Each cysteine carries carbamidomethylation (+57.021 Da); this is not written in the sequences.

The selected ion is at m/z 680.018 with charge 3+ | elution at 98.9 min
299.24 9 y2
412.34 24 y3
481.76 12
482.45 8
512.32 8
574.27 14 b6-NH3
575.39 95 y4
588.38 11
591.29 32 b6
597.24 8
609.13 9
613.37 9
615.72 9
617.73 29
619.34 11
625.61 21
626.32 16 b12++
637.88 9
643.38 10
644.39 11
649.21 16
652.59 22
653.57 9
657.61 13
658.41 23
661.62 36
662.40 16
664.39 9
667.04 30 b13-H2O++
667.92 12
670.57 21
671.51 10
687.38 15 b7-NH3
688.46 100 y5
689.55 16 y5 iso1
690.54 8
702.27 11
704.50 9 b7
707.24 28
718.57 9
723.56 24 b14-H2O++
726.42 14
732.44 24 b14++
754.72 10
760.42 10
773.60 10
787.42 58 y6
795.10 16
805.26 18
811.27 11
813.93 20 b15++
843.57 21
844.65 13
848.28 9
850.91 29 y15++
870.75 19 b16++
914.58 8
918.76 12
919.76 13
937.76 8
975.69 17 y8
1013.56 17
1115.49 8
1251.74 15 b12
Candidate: SNK[+8.0142]PGVLDDEGMVLYLNR[+10.0083]
Probability correct: 0.85
Lower-ranked matches: SNK[+8.0142]PGVIDDEGMVLYLNR[+10.0083] - 0.15
I/L variants: identical fragment masses.
Molecular formula: C75[13C]12H142N18[15N]6O29S | Monoisotopic mass: 2037.0320 Da | Share of listed intensity explained: 48% | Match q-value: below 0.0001 | Protein: Staphylococcal tandem lipoprotein (lpl9nm, A0A0H3K710) | Order taken from the database: S1-K3, P4-V6, D8-E10, G11-M12, N17-R18

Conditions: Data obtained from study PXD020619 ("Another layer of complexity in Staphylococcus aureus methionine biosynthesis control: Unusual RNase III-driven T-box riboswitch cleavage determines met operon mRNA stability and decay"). organism=Staphylococcus aureus subsp. aureus str. Newman. The proteins were cleaved with trypsin. Note that fragmentation was by CID. Fragments were measured at unit resolution, so match them within 0.5 m/z.